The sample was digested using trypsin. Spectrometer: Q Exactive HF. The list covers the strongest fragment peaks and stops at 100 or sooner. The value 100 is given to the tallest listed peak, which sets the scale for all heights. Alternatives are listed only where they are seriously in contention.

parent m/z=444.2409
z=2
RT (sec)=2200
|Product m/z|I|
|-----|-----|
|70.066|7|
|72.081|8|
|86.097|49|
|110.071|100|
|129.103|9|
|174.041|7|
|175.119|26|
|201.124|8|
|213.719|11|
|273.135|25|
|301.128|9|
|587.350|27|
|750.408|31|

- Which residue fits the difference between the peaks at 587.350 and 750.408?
  The residue matching the gap of 163.058 is tyrosine (Y), residue mass 163.063.

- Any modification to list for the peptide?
  No, none.

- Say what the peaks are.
  y1: 175.119
y5: 587.350
y6: 750.408
b2: 301.128
a2: 273.135
imm. L/I: 86.097
imm. H: 110.071

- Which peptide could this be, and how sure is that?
  HYEGLLR
Match probability: 95%
Competing matches: none in contention

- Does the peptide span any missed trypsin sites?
  Zero.

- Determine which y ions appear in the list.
  y1, y5 and y6.

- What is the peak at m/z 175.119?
  m/z 175.119 = y1; the last residue (R), charge 1+.

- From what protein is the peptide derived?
  Protein translocase subunit SecY (secY, A0A4Y3QFW6, Microbacterium testaceum), residues 449 to 455 (not unique: other genes encoding it, 1).